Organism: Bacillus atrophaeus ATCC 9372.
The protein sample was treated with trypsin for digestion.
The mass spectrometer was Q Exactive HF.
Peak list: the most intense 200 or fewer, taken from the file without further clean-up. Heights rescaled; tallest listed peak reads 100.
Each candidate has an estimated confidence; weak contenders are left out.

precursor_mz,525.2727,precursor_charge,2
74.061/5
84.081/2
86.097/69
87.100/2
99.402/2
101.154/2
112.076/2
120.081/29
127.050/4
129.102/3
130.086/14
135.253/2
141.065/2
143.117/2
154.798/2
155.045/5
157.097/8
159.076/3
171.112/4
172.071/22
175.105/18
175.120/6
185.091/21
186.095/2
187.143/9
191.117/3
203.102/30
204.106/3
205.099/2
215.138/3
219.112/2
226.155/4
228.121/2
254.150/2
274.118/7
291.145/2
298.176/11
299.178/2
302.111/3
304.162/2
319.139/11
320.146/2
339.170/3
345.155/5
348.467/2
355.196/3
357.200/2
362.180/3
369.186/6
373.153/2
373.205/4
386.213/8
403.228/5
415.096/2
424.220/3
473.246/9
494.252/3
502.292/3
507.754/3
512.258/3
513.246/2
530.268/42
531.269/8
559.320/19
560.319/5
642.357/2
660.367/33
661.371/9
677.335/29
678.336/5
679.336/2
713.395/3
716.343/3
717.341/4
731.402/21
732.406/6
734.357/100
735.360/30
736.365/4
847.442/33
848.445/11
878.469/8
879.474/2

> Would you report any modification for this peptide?
No modification to report.

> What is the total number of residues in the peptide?
Residue count: 10.

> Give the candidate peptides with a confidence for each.
GNFATGVVER
How sure: very high

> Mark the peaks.
74.061: immonium T
120.081: immonium F
155.045: b2-NH3
172.071: b2
175.120: y1
291.145: a3
302.111: b3-NH3
304.162: y2
319.139: b3
320.146: b3 M+1
357.200: y7-H2O(2+)
373.153: b4-NH3
403.228: y3
502.292: y4
559.320: y5
560.319: y5 M+1
642.357: y6-H2O
660.367: y6
661.371: y6 M+1
713.395: y7-H2O
731.402: y7
732.406: y7 M+1
878.469: y8
879.474: y8 M+1
Another precursor seems to contribute: TTIGFGSPNR, charge 2, m/z 525.27; its peaks: b2 203.102, b4 373.205, y3 386.213, y4 473.246, y5 530.268, y6 677.335, y7 734.357, y8 847.442